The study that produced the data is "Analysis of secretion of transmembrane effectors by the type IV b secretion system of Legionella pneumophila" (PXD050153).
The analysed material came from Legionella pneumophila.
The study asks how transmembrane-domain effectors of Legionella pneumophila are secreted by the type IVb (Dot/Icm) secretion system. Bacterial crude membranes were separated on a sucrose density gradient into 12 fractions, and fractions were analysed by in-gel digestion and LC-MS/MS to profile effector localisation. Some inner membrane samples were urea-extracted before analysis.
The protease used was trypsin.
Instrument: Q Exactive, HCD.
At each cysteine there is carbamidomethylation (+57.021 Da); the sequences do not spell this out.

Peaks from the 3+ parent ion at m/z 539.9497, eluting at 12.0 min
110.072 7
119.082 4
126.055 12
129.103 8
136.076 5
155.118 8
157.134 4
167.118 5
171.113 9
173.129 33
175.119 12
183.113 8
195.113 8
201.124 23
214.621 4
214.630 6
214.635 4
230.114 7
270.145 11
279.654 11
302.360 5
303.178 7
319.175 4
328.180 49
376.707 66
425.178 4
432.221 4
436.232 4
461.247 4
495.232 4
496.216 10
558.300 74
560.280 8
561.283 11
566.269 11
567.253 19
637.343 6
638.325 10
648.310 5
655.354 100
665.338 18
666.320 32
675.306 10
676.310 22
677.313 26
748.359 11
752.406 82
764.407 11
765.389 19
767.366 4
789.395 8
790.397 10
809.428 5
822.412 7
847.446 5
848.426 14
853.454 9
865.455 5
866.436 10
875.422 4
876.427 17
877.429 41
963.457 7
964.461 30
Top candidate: TQ(deam)GHAAVVTPPPSQAR
Reliability: 75%
Observed mass: 1616.827 Da
Interpreted peaks:
mz,ion
110.072,immonium H
167.118,internal PP-CO
171.113,internal AV
173.129,internal VT-CO
175.119,y1
183.113,internal VT-H2O
195.113,internal PP
201.124,internal VT
279.654,y5^2
319.175,y6-H2O^2
328.180,y6^2
376.707,y7^2
425.178,b4
461.247,y4
496.216,b5
558.300,y5
567.253,b6
637.343,y6-H2O
638.325,y6-NH3
648.310,b7-H2O
655.354,y6
666.320,b7
748.359,b8-NH3
752.406,y7
765.389,b8
848.426,b9-H2O
853.454,y8
866.436,b9